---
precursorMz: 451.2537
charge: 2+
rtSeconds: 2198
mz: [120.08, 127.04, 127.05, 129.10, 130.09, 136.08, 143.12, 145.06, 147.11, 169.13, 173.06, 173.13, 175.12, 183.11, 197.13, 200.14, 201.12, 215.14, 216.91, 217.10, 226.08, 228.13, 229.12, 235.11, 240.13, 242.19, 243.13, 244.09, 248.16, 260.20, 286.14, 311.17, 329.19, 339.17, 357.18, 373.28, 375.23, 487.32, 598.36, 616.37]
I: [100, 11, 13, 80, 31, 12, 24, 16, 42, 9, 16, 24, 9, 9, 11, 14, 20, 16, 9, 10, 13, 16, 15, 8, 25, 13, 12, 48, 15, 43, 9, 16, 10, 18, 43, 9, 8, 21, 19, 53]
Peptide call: DGLENILK
ID confidence: moderate, 75%
Other contenders: DGIENILK (very weak, 25%)
Mass alone cannot separate the I and L versions.
Matched peaks (top candidate): y1-H2O = 129.10; y1-NH3 = 130.09; a2 = 145.06; y1 = 147.11; b2 = 173.06; y2-H2O = 242.19; y2 = 260.20; b3 = 286.14; internal-LEN-H2O = 339.17; internal-LEN = 357.18; y3 = 373.28; y4 = 487.32; y5-H2O = 598.36; y5 = 616.37

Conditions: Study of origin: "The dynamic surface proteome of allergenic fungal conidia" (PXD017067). Recorded for this sample: organism: Alternaria alternata; material: resting conidia. Protease: trypsin. Instrument = Q Exactive.